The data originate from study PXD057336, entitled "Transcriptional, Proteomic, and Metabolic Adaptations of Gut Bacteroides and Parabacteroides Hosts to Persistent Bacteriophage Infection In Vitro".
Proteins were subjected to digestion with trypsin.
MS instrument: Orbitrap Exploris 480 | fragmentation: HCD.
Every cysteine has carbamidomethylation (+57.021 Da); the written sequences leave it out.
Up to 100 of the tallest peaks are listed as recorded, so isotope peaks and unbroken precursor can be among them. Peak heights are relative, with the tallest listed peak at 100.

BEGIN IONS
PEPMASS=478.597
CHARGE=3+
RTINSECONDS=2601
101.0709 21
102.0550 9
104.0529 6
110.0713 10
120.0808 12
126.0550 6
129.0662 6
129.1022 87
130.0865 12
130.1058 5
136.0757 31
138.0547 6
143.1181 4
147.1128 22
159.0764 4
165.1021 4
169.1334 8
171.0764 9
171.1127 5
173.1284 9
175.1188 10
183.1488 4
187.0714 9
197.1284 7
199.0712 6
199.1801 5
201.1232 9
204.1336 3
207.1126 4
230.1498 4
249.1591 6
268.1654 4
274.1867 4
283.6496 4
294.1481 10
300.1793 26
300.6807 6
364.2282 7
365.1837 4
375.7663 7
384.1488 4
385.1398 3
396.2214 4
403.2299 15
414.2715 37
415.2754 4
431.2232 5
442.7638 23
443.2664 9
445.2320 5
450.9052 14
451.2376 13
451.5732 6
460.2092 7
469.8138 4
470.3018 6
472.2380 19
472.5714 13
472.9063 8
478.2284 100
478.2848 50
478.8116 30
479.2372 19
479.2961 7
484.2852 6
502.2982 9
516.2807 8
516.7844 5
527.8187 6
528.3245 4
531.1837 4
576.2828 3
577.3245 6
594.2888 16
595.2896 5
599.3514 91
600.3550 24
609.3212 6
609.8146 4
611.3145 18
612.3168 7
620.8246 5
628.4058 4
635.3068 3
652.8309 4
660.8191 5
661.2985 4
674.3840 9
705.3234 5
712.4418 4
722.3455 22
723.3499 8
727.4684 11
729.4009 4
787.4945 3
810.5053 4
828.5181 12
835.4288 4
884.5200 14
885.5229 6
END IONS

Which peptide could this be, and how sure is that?
1) KQSSYQLPVAQGK (confidence 99%)

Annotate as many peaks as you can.
101.0709 imm(Q)
120.0808 b2-H2O++
129.1022 y1-H2O
130.0865 y1-NH3
130.1058 y1-H2O isotope
136.0757 imm(Y)
147.1128 y1
204.1336 y2
207.1126 b4-H2O++
268.1654 internal-PVA
300.1793 y6++
300.6807 y6++ isotope
396.2214 internal-PVAQ
403.2299 y4
431.2232 b4
502.2982 y5
516.2807 b9++
516.7844 b9++ isotope
576.2828 b5-H2O
594.2888 b5
595.2896 b5 isotope
599.3514 y6
600.3550 y6 isotope
705.3234 b6-NH3
712.4418 y7
722.3455 b6
723.3499 b6 isotope
835.4288 b7
Likely interfering peptide: KTVTIPAVK, 2+, precursor 478.81. Ions: b2 230.1498, y4 414.2715, y6 628.4058, y7 727.4684, b8 810.5053, y8 828.5181